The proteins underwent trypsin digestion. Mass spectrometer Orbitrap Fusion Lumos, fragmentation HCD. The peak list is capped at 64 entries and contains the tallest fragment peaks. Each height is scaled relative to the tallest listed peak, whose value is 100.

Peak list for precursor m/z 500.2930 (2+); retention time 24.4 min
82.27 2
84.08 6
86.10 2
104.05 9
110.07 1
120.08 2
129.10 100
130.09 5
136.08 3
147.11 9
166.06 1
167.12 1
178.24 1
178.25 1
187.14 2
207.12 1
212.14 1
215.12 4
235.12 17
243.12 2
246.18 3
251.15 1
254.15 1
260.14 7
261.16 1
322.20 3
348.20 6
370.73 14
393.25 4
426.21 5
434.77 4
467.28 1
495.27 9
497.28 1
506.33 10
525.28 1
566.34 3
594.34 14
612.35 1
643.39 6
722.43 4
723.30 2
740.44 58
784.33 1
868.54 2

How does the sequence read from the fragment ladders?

The uncharged mass of the precursor at m/z 500.2930 (2+) is 998.571 Da.

From a start of water plus a proton (19.018), the y ions read from the C-terminal end:
y1 147.11: +128.09 = K
y2 246.18: +99.07 = V
y3 393.25: +147.07 = F
y4 506.33: +113.08 = L/I
y5 643.39: +137.06 = H
y6 740.44: +97.05 = P
y7 868.54: +128.10 = K
MH+ exceeds the last y ion by 131.04, corresponding to M

The match is the peptide MKPHLFVK. Its calculated mass is 998.574 Da. Note that the steps do not separate L from I.

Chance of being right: 0.99
What each peak is:
* 84.08 = imm K-NH3
* 86.10 = imm L/I
* 104.05 = imm M
* 110.07 = imm H
* 120.08 = imm F
* 129.10 = y1-H2O
* 130.09 = y1-NH3
* 147.11 = y1
* 207.12 = int(PH-CO)
* 235.12 = int(PH)
* 243.12 = b2-NH3
* 246.18 = y2
* 251.15 = int(HL)
* 260.14 = b2
* 261.16 = int(LF)
* 322.20 = y5^2
* 348.20 = int(PHL)
* 370.73 = y6^2
* 393.25 = y3
* 434.77 = y7^2
* 495.27 = int(PHLF)
* 497.28 = int(HLFV)
* 506.33 = y4
* 594.34 = int(PHLFV)
* 643.39 = y5
* 740.44 = y6
* 868.54 = y7